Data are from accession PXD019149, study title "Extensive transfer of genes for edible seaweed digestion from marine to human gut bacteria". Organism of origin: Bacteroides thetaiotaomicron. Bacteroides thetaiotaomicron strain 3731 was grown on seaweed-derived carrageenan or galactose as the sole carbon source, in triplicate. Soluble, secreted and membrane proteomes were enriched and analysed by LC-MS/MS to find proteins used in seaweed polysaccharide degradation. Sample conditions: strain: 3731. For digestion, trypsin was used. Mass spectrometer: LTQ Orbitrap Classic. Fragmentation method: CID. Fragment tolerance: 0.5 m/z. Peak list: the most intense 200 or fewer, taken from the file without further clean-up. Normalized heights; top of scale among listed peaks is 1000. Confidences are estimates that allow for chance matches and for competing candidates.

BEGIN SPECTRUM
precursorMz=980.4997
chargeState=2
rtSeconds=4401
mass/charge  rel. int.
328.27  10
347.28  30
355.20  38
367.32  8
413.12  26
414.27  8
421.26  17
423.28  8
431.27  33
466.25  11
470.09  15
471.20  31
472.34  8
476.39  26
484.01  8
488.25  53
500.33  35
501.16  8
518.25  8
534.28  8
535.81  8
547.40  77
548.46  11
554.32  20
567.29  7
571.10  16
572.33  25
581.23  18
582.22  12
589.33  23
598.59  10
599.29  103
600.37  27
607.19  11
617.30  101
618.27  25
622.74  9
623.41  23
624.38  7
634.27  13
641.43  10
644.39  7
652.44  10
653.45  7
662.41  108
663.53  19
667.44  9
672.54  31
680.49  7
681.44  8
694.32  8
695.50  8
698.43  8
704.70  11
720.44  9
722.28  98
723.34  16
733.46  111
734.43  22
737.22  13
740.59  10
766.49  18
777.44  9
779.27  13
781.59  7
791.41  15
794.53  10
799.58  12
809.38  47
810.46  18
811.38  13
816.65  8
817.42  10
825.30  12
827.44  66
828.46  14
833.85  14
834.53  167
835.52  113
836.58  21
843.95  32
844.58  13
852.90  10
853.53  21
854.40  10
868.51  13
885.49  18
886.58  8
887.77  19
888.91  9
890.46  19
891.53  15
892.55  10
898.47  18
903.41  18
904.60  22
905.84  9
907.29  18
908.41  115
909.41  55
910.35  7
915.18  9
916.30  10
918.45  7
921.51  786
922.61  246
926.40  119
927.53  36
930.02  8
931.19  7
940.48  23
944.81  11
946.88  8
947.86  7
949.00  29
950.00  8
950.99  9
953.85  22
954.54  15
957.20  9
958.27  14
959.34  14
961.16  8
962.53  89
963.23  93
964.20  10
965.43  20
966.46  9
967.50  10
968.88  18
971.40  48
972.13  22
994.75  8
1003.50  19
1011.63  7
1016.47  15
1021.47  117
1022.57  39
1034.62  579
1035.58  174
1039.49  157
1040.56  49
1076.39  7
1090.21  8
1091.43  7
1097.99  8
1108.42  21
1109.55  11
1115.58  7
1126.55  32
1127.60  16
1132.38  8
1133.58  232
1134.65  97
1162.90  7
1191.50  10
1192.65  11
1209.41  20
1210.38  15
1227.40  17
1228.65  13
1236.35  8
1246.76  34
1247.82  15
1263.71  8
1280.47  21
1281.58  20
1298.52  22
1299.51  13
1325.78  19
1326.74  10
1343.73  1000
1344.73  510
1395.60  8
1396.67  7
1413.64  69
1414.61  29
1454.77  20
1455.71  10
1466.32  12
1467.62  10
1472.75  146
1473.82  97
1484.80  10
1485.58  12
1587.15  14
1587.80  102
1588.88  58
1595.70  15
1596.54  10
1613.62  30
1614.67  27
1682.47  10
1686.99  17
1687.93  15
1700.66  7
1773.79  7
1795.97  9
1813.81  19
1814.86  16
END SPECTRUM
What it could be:
  WSVDEPIVISTADAESLK: 0.99
Modified residues: none; Chemical formula: C87H138N20O31; Calculated mass: 1958.9837 Da; Intensity explained: 73%; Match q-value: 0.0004
Ion assignments:
mz,ion
347.28,y3
355.20,b3-H2O
471.20,b4-NH3
472.34,b4-NH3 M+1
476.39,y4
488.25,b4
547.40,y5
548.46,y5 M+1
589.33,a5
599.29,b5-H2O
600.37,b5-H2O M+1
617.30,b5
618.27,b5 M+1
662.41,y6
663.53,y6 M+1
672.54,y13++
733.46,y7
734.43,y7 M+1
809.38,b7-H2O
810.46,b7-H2O M+1
827.44,b7
828.46,b7 M+1
834.53,y8
835.52,y8 M+1
843.95,y16++
908.41,b8-H2O
909.41,b8-H2O M+1
921.51,y9
922.61,y9 M+1
926.40,b8
927.53,b8 M+1
1021.47,b9-H2O
1034.62,y10
1035.58,y10 M+1
1039.49,b9
1040.56,b9 M+1
1126.55,b10
1127.60,b10 M+1
1133.58,y11
1134.65,y11 M+1
1246.76,y12
1247.82,y12 M+1
1343.73,y13
1344.73,y13 M+1
1413.64,b13
1414.61,b13 M+1
1472.75,y14
1473.82,y14 M+1
1587.80,y15
1588.88,y15 M+1